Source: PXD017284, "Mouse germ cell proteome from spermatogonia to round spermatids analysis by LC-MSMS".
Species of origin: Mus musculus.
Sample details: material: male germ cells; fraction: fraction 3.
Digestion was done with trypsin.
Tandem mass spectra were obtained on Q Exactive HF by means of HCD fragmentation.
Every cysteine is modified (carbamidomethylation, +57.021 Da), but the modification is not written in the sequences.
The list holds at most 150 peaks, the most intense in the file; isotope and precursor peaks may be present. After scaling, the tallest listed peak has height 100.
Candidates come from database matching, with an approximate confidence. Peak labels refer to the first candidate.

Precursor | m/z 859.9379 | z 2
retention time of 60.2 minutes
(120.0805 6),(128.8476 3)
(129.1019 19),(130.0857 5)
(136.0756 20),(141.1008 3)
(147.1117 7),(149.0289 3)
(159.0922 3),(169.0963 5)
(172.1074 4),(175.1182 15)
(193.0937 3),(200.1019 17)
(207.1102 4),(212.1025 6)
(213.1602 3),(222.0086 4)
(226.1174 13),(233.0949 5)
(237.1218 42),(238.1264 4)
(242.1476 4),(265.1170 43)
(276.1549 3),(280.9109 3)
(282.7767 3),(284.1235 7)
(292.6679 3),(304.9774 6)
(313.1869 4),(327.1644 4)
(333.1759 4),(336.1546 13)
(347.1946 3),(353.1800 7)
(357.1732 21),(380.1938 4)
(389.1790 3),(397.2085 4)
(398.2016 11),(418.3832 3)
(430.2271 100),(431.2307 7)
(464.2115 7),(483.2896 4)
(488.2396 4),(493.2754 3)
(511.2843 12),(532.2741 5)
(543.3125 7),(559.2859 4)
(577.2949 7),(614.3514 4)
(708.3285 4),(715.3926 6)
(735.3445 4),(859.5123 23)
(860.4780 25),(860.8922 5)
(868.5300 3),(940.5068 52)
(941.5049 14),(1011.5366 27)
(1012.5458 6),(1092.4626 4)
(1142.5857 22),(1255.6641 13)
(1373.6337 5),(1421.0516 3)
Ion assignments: 430.2271: y4 | 940.5068: y9 | 265.1170: b2 | 237.1218: a2 | 1011.5366: y10 | 1142.5857: y11 | 136.0756: Imm-Y | 129.1019: y1-18 | 200.1019: int(AQ) | 941.5049: y9 iso1 | 1255.6641: y12 | 226.1174: int(PQ) | 336.1546: b3 | 511.2843: int(PQTAL) | 398.2016: int(APQT) | 464.2115: b4 | 543.3125: y5 | 577.2949: b5 | 147.1117: y1 | 431.2307: y4 iso1 | 284.1235: int(PGE) | 1012.5458: y10 iso1 | 715.3926: y7 | 169.0963: int(AP) | 130.0857: y1-17 | 397.2085: int(LPGE) | 333.1759: y3 | 172.1074: int(AQ-28) | 327.1644: int(PQT) | 242.1476: int(QL) | 614.3514: y6 | 238.1264: a2 iso1 | 559.2859: b5-18 | 708.3285: b6 | 313.1869: int(AQL) | 141.1008: int(AP-28) | 276.1549: y2
Sequence: TYAQLMAPQTALPGEK
Estimated probability: 99%
Theoretical neutral mass: 1717.8709 Da; Intensity explained: 72%; Bond coverage: 13 of 15; Protein match: snRNA-activating protein complex subunit 2 (Snapc2, Q91XA5); Protein positions: 282-297; Protein's organism: Mus musculus